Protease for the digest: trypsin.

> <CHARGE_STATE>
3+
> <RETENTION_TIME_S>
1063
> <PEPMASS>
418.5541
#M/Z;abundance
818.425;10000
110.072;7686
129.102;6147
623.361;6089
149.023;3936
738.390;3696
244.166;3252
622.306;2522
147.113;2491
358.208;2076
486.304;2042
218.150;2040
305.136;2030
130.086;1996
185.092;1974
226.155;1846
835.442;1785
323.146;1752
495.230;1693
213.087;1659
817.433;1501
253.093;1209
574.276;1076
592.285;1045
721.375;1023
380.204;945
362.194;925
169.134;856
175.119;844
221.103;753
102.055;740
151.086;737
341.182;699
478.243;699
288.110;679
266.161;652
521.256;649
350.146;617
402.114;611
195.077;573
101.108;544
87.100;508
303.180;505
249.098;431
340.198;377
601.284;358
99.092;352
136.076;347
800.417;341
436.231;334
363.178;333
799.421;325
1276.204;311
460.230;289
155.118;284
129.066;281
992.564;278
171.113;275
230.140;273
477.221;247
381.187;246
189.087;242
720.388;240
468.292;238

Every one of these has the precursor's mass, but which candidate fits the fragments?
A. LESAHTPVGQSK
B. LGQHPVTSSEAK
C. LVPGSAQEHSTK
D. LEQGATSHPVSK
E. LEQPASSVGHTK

Best fit: B
The counts of b and y ions that match are 2 for A, 9 for B, 4 for C, 1 for D and 1 for E.

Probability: 0.99
Fragment annotation: Imm-K at 101.11; Imm-E at 102.06; Imm-H at 110.07; y1-H2O+ at 129.10; y1-NH3+ at 130.09; y1+ at 147.11; b2+ at 171.11; y2+ at 218.15; int. GQH at 323.15; int. QHP at 363.18; b4+ at 436.23; y9++ at 478.24; y5+ at 521.26; int. PVTSSE at 601.28; y6+ at 622.31; y7+ at 721.38; y8-H2O+ at 800.42; y8+ at 818.43